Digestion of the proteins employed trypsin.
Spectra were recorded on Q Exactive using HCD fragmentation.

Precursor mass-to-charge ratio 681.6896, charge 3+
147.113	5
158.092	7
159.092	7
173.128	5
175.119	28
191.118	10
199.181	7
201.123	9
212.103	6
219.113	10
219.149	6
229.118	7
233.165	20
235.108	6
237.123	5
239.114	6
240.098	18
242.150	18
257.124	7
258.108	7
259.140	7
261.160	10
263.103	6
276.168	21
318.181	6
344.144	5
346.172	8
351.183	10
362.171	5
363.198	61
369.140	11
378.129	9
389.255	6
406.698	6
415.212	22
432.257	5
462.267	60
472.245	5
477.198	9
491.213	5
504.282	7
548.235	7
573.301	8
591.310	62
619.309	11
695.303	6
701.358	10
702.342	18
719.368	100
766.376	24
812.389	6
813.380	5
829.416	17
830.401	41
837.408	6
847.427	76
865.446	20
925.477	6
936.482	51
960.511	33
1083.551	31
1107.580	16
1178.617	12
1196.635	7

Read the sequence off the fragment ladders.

The precursor, m/z 681.6896 with charge state 3+, has neutral mass 2042.047 Da.

y series, C-terminal end first, starting from the mass of water plus a proton (19.018):
y1 175.119: +156.101 = R
y3 363.198: +188.079 = possibly G + M, or S + T
y4 462.267: +99.069 = V
y5 591.310: +129.043 = E
y6 719.368: +128.058 = Q
y7 847.427: +128.059 = Q
y8 960.511: +113.084 = L/I
y9 1107.580: +147.069 = F
y10 1178.617: +71.037 = A
Between the last y ion and the whole peptide (MH+): 864.44 = a stretch that the mass alone does not identify

b series, reading in from the N-terminus, initial value a proton (1.007):
b2 276.168: +275.161 = possibly F + K
b3 389.255: +113.087 = L/I
b4 504.282: +115.027 = D
b5 619.309: +115.027 = D
b6 766.376: +147.067 = F
b7 865.446: +99.070 = V
b8 936.482: +71.036 = A
b9 1083.551: +147.069 = F
b10 1196.635: +113.084 = L/I

That gives <275.161>LDDFVAFLQQEV<188.079>R; these steps do not settle the rest. L = Leu or Ile.

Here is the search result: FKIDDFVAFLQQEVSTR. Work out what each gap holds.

The gap of 275.161 is FK, calculated 275.163.
The gap of 188.079 is ST, calculated 188.080.
The peptide's calculated mass is 2042.047 Da.

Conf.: firm, 99%
Ion assignments: 158.092 y_1-NH3; 175.119 y_1; 191.118 internal AF-CO; 201.123 internal ID-CO; 219.113 internal AF; 229.118 internal ID; 233.165 internal FL-CO; 235.108 internal DF-CO; 240.098 internal QE-H2O; 242.150 internal LQ; 257.124 internal QQ; 258.108 internal QE; 261.160 internal FL; 263.103 internal DF; 276.168 b_2; 318.181 internal FVA; 344.144 internal IDD; 346.172 y_3-NH3; 351.183 y_6-H2O(2+); 362.171 internal DFV; 363.198 y_3; 378.129 internal DDF; 389.255 b_3; 415.212 y_7-H2O(2+); 462.267 y_4; 472.245 y_8-NH3(2+); 477.198 internal DDFV; 491.213 internal IDDF; 504.282 b_4; 573.301 y_5-H2O; 591.310 y_5; 619.309 b_5; 701.358 y_6-H2O; 702.342 y_6-NH3; 719.368 y_6; 766.376 b_6; 829.416 y_7-H2O; 830.401 y_7-NH3; 847.427 y_7; 865.446 b_7; 936.482 b_8; 960.511 y_8; 1083.551 b_9; 1107.580 y_9; 1178.617 y_10; 1196.635 b_10